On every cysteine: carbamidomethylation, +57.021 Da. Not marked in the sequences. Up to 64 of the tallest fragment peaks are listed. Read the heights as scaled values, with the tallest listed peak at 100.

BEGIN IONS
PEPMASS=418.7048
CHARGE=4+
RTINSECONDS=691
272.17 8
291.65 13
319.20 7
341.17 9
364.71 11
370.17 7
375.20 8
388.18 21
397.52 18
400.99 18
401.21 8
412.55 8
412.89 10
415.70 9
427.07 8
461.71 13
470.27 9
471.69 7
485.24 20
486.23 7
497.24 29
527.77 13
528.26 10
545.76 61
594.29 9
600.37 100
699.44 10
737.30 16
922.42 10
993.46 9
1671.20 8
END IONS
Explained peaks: y9^2 = 545.76, y8^2 = 497.24, b4 = 388.18, b5 = 485.24, y5 = 737.30, b6^2 = 291.65, y7^2 = 461.71, y7 = 922.42, y10^2 = 594.29, y8 = 993.46
Top candidate: SDKGPPPAGKDWTCR, probability 90%
Modifications: only the fixed ones
Chemical formula: C71H110N22O23S
Precursor mass error: +3.9 ppm
Intensity explained: 41%
Taxon: Myxococcus xanthus
Precursor neutral mass: 1670.790 Da

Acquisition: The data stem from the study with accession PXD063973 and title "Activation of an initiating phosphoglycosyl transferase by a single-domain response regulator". organism=Myxococcus xanthus DK 1622. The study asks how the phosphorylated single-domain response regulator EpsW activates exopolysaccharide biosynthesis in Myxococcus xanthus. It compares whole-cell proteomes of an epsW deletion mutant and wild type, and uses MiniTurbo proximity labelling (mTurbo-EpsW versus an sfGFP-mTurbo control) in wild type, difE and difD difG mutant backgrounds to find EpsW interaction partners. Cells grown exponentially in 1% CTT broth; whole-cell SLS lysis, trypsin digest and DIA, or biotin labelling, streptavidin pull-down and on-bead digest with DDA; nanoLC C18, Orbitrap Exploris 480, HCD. Sample conditions: strain: DK1622 background; material: cells. The protein sample was treated with trypsin for digestion. Acquisition: HCD on Orbitrap Exploris 480.